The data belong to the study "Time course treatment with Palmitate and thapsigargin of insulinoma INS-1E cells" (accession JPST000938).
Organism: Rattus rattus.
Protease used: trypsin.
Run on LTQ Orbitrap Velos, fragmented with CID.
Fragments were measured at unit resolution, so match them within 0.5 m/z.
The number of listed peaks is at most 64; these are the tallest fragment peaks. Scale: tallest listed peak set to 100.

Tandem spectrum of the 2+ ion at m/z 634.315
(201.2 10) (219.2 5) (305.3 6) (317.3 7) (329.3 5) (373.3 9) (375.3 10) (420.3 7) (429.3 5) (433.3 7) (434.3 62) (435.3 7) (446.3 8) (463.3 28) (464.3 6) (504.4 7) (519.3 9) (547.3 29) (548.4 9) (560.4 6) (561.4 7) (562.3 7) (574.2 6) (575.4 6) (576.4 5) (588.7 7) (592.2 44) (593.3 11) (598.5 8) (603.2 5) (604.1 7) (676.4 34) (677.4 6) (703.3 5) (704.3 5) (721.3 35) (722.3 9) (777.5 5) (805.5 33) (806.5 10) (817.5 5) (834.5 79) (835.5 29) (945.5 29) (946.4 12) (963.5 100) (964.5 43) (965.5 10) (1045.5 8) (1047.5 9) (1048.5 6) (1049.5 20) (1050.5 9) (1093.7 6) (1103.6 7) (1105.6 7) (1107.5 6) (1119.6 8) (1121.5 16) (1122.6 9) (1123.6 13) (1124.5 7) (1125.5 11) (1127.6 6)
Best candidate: [iTRAQ8plex]-ELEEC[Carbamidomethyl]QR (high, 99%)
Modifications: an iTRAQ 8-plex tag on the N-terminus and carbamidomethylation on C5 | Formula: C44[13C]7H86N15[15N]O19S | Calculated monoisotopic mass: 1266.6181 Da | Explained intensity: 50% | Cleavages seen: 6 of 6 | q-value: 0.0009 | Measured neutral mass: 1266.615 Da
Matched peaks:
463.3: y_3 +C[Carbamidomethyl]QR
592.2: y_4 +E
721.3: y_5 +E
834.5: y_6 +L
434.3: b_1 +[iTRAQ8plex]-E
547.3: b_2 +L
676.4: b_3 +E
805.5: b_4 +E
965.5: b_5 +C[Carbamidomethyl]
1093.7: b_6 +Q
446.3: y_3-NH3
574.2: y_4-H2O
703.3: y_5-H2O
519.3: a_2
777.5: a_4
435.3: b_1 13C
464.3: y_3 13C
548.4: b_2 13C
593.3: y_4 13C
677.4: b_3 13C
722.3: y_5 13C
806.5: b_4 13C
835.5: y_6 13C